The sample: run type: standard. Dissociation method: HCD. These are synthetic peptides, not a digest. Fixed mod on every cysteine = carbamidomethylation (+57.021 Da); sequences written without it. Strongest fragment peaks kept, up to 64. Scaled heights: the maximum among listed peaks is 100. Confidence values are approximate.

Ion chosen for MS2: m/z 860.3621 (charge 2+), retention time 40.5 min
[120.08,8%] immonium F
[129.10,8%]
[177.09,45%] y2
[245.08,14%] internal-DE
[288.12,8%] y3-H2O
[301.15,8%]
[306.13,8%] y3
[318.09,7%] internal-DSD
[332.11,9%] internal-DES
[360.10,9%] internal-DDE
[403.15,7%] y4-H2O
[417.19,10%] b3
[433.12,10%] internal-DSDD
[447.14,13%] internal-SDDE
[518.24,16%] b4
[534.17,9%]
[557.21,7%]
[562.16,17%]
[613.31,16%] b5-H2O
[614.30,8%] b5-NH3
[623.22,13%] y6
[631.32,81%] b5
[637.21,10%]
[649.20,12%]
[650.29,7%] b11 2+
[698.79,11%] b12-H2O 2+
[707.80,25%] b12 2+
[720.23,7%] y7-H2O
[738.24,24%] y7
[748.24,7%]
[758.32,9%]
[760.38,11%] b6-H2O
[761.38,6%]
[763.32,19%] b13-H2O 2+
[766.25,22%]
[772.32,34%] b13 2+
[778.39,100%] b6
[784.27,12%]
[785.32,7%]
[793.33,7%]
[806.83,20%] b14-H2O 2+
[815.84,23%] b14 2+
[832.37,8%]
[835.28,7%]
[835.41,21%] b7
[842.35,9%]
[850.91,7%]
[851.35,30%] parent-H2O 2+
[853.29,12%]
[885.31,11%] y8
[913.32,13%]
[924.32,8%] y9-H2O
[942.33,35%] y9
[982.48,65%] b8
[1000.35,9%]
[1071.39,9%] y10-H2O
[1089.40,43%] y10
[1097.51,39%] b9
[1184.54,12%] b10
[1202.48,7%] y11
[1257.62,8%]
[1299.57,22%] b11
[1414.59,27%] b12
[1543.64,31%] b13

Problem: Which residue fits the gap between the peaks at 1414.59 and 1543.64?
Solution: The two peaks differ by 129.05; this matches glutamate (E), residue mass 129.04.

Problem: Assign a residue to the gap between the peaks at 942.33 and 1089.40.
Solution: A difference of 147.07 is observed; it matches phenylalanine (F), residue mass 147.07.

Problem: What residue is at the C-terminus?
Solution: Alanine, symbol A.

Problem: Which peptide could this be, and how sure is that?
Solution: KCQTLFGFDSDDESA (0.99)